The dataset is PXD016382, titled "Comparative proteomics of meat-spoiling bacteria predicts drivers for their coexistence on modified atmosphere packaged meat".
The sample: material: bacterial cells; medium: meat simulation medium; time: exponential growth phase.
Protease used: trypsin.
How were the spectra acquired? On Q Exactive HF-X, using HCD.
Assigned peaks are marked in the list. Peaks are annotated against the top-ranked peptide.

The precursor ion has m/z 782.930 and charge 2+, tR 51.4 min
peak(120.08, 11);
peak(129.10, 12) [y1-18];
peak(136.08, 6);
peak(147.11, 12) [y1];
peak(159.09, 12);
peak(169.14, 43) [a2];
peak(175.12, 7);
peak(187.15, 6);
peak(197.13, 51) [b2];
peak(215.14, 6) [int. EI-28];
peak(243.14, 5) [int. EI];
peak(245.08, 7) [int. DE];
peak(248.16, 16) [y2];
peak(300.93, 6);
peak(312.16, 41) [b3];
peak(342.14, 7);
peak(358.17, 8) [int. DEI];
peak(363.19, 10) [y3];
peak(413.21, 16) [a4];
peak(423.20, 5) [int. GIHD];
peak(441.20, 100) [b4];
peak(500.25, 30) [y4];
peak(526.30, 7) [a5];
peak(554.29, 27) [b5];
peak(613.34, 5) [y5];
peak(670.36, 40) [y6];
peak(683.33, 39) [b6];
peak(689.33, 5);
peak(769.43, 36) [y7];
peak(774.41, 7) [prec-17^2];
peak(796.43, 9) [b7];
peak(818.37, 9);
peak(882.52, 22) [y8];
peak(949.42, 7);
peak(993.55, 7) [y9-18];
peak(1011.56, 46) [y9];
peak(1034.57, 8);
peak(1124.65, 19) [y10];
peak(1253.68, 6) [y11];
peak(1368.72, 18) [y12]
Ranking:
1. [Delta:H(2)C(2)]-VADEIEIVGIHDTK (good, 90%)
Calculated monoisotopic mass: 1563.8144 Da
Matched intensity: 88%
Bond coverage: 12 of 13